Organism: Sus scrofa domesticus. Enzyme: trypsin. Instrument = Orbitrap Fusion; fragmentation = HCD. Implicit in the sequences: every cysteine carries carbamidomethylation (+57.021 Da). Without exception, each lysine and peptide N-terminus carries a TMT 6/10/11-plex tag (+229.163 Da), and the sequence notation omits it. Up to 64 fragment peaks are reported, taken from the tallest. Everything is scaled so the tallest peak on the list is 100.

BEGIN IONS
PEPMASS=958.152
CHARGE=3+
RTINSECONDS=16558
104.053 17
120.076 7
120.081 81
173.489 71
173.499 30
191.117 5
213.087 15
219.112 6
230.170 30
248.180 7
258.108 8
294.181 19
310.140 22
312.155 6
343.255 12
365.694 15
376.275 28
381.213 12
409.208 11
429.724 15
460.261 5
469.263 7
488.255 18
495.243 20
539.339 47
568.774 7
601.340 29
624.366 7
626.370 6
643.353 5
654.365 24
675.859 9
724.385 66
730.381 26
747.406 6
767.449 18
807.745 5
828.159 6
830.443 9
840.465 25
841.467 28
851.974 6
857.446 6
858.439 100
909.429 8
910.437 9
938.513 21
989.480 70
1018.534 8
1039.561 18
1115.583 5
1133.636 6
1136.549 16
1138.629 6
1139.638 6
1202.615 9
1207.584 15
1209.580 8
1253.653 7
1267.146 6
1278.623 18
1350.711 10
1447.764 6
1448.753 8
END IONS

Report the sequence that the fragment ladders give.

The precursor appears at m/z 958.152 with charge 3+; its neutral mass is 2871.434 Da.

y ions, from the C-terminus, starting at water plus a proton (19.018):
y1 376.275: +357.257 = K(+229.16)
y2 539.339: +163.064 = Y
y3 654.365: +115.026 = D
y4 767.449: +113.084 = L/I
y6 938.513: +171.064 = perhaps G + N (order unknown)
y7 1039.561: +101.048 = T
y8 1138.629: +99.068 = V
y9 1253.653: +115.024 = D
y10 1350.711: +97.058 = P
y11 1447.764: +97.053 = P
From the end of the y ladder to the whole peptide (MH+): 1424.68 = an unresolved gap

b-ion ladder, read starting at the N-terminus, from a single proton (1.007):
b2 488.255: +487.248 = perhaps E + E, after taking off the terminal +229.16
b3 601.340: +113.085 = L/I
b4 730.381: +129.041 = E
b5 858.439: +128.058 = Q
b6 989.480: +131.041 = M
b7 1136.549: +147.069 = F
b8 1207.584: +71.035 = A
b9 1278.623: +71.039 = A

Between the cleavages of b 1278.623 and y 1447.764, by the precursor mass: 147.06 = F

Putting the steps together: (487.248 Da)LEQMFAAFPPDVT(171.064 Da)LDYK. This is not a full sequence. Any L could be I.

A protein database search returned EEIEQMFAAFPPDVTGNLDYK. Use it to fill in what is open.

487.248: (+229.16)-EE, 487.248 by calculation
171.064: GN, 171.064 by calculation
Peptide mass: 2871.441 Da (calculated).

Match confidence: very strong, 99%
Interpreted peaks: 376.275: y1 | 539.339: y2 | 654.365: y3 | 767.449: y4 | 938.513: y6 | 1039.561: y7 | 1138.629: y8 | 1253.653: y9 | 1350.711: y10 | 675.859: y10++ | 1447.764: y11 | 724.385: y11++ | 488.255: b2 | 601.340: b3 | 730.381: b4 | 858.439: b5 | 989.480: b6 | 1136.549: b7 | 1207.584: b8 | 1278.623: b9 | 460.261: a2 | 830.443: a5 | 191.117: internal-FA-CO | 213.087: internal-PD | 219.112: internal-FA | 258.108: internal-EQ | 310.140: internal-PPD | 312.155: internal-PDV | 409.208: internal-PPDV | 104.053: M immonium | 120.081: F immonium | 230.170: intact tag | 1139.638: y8 isotope